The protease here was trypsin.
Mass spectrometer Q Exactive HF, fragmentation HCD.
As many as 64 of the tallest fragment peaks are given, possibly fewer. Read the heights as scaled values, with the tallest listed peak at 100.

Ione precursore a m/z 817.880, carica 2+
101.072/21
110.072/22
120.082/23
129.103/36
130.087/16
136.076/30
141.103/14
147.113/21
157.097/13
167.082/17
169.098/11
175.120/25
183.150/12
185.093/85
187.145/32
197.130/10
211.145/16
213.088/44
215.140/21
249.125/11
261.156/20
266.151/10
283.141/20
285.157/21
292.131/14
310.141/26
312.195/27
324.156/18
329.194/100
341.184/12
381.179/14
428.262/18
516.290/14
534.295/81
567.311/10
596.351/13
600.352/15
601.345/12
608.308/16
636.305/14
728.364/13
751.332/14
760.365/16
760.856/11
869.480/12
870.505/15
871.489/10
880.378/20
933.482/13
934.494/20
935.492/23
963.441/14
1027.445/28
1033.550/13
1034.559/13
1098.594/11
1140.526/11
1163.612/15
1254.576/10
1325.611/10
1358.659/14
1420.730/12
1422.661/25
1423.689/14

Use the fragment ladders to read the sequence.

Given a precursor m/z of 817.880 and a charge of 2+, the neutral mass equals 1633.745 Da.

In the y series, reading runs from the C-terminus and begins at water plus a proton (19.018):
y1 147.113: +128.095 = K
y2 261.156: +114.043 = N
y ion 636.305: +375.149 = a gap of unknown composition
y ion 751.332: +115.027 = D
y ion 880.378: +129.046 = E
y ion 1027.445: +147.067 = F
y ion 1140.526: +113.081 = L/I
y ion 1254.576: +114.050 = N
y ion 1325.611: +71.035 = A
y ion 1422.661: +97.050 = P
Step from the last y ion to MH+: 212.09 = a gap that could be D + P

b series | from N-terminus | start H+ (1.007):
b2 213.088: +212.081 = a gap that could be D + P
b3 310.141: +97.053 = P
b4 381.179: +71.038 = A
b6 608.308: +227.129 = a gap that could be A + R, or L/I + N, or Q + V

So far the sequence reads [212.081 Da]PANLFED[375.149 Da]NK, with masses in place of the unread parts. Any L could be I.

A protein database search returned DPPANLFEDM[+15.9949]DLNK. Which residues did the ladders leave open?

DP weighs 212.080, for the gap of 212.081.
M[+15.9949]DL weighs 375.146, for the gap of 375.149.
Its calculated mass is 1633.729 Da, and the precursor gives 1633.745.

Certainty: 0.99
Ions assigned: 120.082 -> imm. F, 129.103 -> y_1-H2O, 130.087 -> y_1-NH3, 147.113 -> y_1, 185.093 -> a_2, 213.088 -> b_2, 261.156 -> y_2, 266.151 -> PPA internal, 283.141 -> PAN internal, 292.131 -> b_3-H2O, 310.141 -> b_3, 381.179 -> b_4, 608.308 -> b_6, 636.305 -> y_5, 728.364 -> y_13-CH4SO++, 751.332 -> y_6, 760.365 -> y_13++, 880.378 -> y_7, 963.441 -> y_8-CH4SO, 1027.445 -> y_8, 1140.526 -> y_9, 1254.576 -> y_10, 1325.611 -> y_11, 1358.659 -> y_12-CH4SO, 1422.661 -> y_12
Probably co-isolated: TLSGLEVSM[+15.9949]VTAVPGR/2 at m/z 816.94, with 175.120 -> y_1, 215.140 -> b_2, 329.194 -> y_3, 428.262 -> y_4, 600.352 -> y_6, 933.482 -> y_9